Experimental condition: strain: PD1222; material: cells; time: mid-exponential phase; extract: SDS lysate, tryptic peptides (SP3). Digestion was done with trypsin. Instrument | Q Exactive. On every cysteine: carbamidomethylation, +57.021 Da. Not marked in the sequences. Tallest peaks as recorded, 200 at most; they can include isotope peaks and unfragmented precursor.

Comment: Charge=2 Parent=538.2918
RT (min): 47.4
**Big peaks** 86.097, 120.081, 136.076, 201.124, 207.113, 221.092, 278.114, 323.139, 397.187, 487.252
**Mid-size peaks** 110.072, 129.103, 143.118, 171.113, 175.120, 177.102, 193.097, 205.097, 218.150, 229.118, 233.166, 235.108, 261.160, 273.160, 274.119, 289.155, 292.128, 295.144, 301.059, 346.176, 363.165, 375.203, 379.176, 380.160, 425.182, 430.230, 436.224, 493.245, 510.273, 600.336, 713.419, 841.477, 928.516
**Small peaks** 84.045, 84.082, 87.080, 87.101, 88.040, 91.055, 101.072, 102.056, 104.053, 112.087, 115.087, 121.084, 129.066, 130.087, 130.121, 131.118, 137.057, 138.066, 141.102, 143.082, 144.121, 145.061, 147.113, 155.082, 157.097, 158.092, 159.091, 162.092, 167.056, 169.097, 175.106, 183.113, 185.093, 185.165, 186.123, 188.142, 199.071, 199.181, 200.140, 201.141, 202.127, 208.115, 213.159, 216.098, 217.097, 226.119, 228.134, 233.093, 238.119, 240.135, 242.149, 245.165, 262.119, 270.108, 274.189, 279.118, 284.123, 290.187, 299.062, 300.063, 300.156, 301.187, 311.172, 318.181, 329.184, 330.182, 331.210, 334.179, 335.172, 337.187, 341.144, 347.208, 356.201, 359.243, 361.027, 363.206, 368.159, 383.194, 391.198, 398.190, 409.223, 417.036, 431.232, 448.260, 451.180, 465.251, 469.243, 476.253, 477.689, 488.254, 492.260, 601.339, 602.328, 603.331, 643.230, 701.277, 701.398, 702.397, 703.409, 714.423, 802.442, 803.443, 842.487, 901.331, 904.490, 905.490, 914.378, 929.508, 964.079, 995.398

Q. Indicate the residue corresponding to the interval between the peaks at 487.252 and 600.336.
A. They sit 113.084 apart, and that matches leucine or isoleucine (L/I) (residue mass 113.084).

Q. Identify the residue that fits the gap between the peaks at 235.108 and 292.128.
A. Observed difference: 57.020. Matching residue: glycine (G). Residue mass: 57.021.

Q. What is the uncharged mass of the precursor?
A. The neutral mass is 1074.569 Da, from (m/z − 1.00728) × 2.

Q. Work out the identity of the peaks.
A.
84.08 → K-NH3 immonium
86.10 → L/I immonium
87.10 → L/I immonium iso1
88.04 → D immonium
120.08 → F immonium
121.08 → F immonium iso1
129.10 → y1-H2O
130.09 → y1-NH3
147.11 → y1
200.14 → y2-H2O
201.12 → y2-NH3
202.13 → y2-NH3 iso1
207.11 → a2
208.12 → a2 iso1
216.10 → internal SGA
217.10 → b2-H2O
218.15 → y2
235.11 → b2
242.15 → internal GAI
270.11 → internal GPD
274.12 → b3-H2O
284.12 → internal PDA
292.13 → b3
329.18 → internal SGAI
335.17 → a4
341.14 → internal GPDA
363.17 → b4
383.19 → internal LGPD
430.23 → y4
431.23 → y4 iso1
469.24 → y5-H2O
476.25 → b5
487.25 → y5
488.25 → y5 iso1
600.34 → y6
601.34 → y6 iso1
713.42 → y7
714.42 → y7 iso1
841.48 → y9
842.49 → y9 iso1
928.52 → y10

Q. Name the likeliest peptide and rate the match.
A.
- FSGAILGPDAK, probability 99%
Probably co-isolated: GITTVQDALR (2+), giving b2 171.11, y1 175.12, y3 359.24, y5 602.33, y6 701.40, y7 802.44